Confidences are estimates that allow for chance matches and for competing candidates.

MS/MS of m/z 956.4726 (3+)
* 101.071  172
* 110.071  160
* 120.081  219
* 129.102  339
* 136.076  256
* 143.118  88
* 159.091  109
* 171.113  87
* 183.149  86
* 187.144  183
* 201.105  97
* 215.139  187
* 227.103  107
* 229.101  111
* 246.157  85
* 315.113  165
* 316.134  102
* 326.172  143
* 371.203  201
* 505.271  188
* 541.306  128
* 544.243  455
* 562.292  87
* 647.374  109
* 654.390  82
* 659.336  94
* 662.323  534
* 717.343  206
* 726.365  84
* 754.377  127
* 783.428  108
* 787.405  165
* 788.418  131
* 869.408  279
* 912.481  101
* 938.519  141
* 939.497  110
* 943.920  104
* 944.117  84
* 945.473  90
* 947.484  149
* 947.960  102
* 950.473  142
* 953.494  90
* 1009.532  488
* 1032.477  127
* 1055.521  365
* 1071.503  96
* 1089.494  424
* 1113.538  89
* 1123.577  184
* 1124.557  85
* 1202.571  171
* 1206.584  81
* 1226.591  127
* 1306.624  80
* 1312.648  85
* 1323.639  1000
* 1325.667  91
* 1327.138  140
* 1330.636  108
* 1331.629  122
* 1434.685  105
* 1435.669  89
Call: LTPMSLDPLDYGIQPCNPEELAVHSK
Assignment confidence: very likely
PTMs: none | Bonds covered: 10 of 25 | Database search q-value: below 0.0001 | Source protein: Anthranilate phosphoribosyltransferase (trpD, B2ULG6) | Precursor neutral mass: 2866.396 Da
Interpreted peaks: 1323.639 y12 | 662.323 y12++ | 1009.532 y9 | 544.243 internal-PMSLD | 1055.521 y19++ | 129.102 y1-H2O | 136.076 imm(Y) | 717.343 y13-H2O++ | 371.203 y3 | 505.271 y9++ | 215.139 b2 | 1123.577 y10 | 187.144 a2 | 101.071 imm(Q) | 315.113 internal-PCN | 110.071 imm(H) | 326.172 internal-LDP | 950.473 p-H2O+++ | 1327.138 y24++ | 541.306 y5 | 1226.591 y11 | 229.101 internal-PM | 227.103 internal-PE | 316.134 internal-PMS | 912.481 y8 | 201.105 internal-PM-CO | 659.336 internal-PLDYGI | 143.118 internal-GI-CO | 171.113 internal-GI | 562.292 y10++ | 654.390 y6 | 1306.624 y12-NH3

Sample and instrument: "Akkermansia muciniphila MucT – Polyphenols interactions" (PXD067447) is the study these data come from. Derived from Akkermansia muciniphila ATCC BAA-835. Sample conditions: strain: MucT (ATCC BAA-835); material: cells; medium: basal medium; treatment: vehicle control; time: 21 h. Proteolysis was carried out with trypsin. Instrument: Orbitrap Exploris 480 (fragmentation by HCD).